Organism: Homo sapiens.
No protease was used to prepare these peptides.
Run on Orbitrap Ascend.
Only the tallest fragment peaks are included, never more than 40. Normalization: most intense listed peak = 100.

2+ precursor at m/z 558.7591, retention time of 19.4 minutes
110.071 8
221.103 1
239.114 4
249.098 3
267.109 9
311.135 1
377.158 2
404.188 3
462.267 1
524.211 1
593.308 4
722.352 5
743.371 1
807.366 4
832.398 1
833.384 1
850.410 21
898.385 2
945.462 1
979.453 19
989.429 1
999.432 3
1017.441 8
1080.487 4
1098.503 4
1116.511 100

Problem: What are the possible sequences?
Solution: HEQEMSRTV
Conf.: almost certain

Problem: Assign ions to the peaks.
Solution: immonium H = 110.071, a2 = 239.114, b2-18 = 249.098, b2 = 267.109, b3-18 = 377.158, y4 = 462.267, b4 = 524.211, y5 = 593.308, y6 = 722.352, y7-18 = 832.398, y7-17 = 833.384, y7 = 850.410, b7 = 898.385, y8 = 979.453, b8 = 999.432, parent = 1116.511

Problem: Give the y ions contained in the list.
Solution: y4, y5, y6, y7 and y8.